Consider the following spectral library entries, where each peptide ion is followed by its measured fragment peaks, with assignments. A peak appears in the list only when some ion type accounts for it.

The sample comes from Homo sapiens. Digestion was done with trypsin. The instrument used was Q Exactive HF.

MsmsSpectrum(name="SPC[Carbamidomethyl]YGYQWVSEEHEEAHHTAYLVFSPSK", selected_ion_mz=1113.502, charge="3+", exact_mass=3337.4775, peaks={258.091: (16, "int PC[Carbamidomethyl]"), 331.196: (88, "y3"), 345.121: (56, "b3"), 418.232: (44, "y4"), 508.186: (21, "b4"), 565.209: (19, "b5"), 565.299: (37, "y5"), 664.372: (21, "y6"), 777.454: (16, "y7"), 926.954: (15, "y16^2"), 1099.504: (41, "y19^2"), 1107.836: (21, "p-NH3^3"), 1149.036: (46, "y20^2"), 1242.078: (54, "y21^2"), 1242.590: (100, "y21^2 M+1"), 1249.647: (50, "y11"), 1297.614: (38, "y22-NH3^2"), 1386.710: (22, "y12"), 1416.158: (21, "y24^2"), 1457.747: (15, "y13")})
Confidence in the match: very strong, 99%

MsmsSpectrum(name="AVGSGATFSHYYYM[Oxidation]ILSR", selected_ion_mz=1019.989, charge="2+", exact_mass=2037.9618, peaks={143.118: (14, "a2"), 175.118: (18, "y1"), 262.149: (13, "y2"), 375.234: (11, "y3"), 488.317: (11, "y4"), 526.260: (13, "b7-H2O"), 635.353: (19, "y5"), 673.326: (11, "b8-H2O"), 734.418: (13, "y6-CH4SO"), 798.414: (12, "y6"), 798.877: (12, "y12^2"), 887.432: (11, "a10"), 902.934: (18, "y16-CH4SO^2"), 903.437: (28, "y16-CH4SO^2 M+1"), 915.435: (21, "b10"), 934.933: (28, "y16^2"), 961.473: (27, "y7"), 987.988: (100, "p-CH4SO^2"), 1010.984: (20, "p-H2O^2"), 1060.543: (41, "y8-CH4SO"), 1078.497: (23, "b11"), 1124.539: (35, "y8"), 1197.608: (40, "y9-CH4SO"), 1241.560: (18, "b12"), 1261.610: (24, "y9"), 1284.628: (46, "y10-CH4SO"), 1348.639: (36, "y10"), 1431.693: (29, "y11-CH4SO"), 1495.688: (23, "y11"), 1532.755: (29, "y12-CH4SO"), 1596.736: (16, "y12")})
Confidence in the match: very strong, 99%

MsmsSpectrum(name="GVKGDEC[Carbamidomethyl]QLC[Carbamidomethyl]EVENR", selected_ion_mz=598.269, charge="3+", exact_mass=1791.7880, peaks={129.102: (49, "a2"), 133.043: (15, "imm C(cam)"), 157.097: (4, "b2"), 175.119: (9, "y1"), 289.096: (4, "int C[Carbamidomethyl]Q"), 289.161: (18, "y2"), 290.082: (10, "int EC[Carbamidomethyl]"), 389.149: (6, "int C[Carbamidomethyl]EV"), 418.204: (24, "y3"), 430.195: (4, "int KGDE"), 517.272: (39, "y4"), 586.279: (21, "b6"), 628.309: (8, "y5-H2O"), 646.315: (50, "y5"), 746.318: (11, "b7"), 789.325: (9, "y6-NH3"), 806.343: (100, "y6"), 874.372: (26, "b8"), 919.430: (37, "y7"), 987.460: (7, "b9")})
Confidence in the match: very strong, 99%

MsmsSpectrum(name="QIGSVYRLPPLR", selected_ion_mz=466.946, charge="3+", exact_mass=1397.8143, peaks={136.076: (9, "imm Y"), 175.119: (27, "y1"), 214.156: (20, "a2"), 224.139: (6, "b2-H2O"), 225.124: (7, "b2-NH3"), 385.256: (9, "y3"), 393.716: (3, "b7-H2O^2"), 419.240: (3, "int VYR"), 457.780: (14, "y7^2"), 460.942: (8, "p-H2O^3"), 461.276: (10, "p-H2O^3 M+1"), 482.309: (28, "y4"), 507.321: (14, "y8^2"), 550.833: (8, "y9^2"), 579.344: (100, "y10^2"), 595.395: (9, "y5"), 635.884: (8, "y11^2"), 787.411: (5, "b7-NH3"), 897.537: (5, "y7-NH3")})
Confidence in the match: very strong, 99%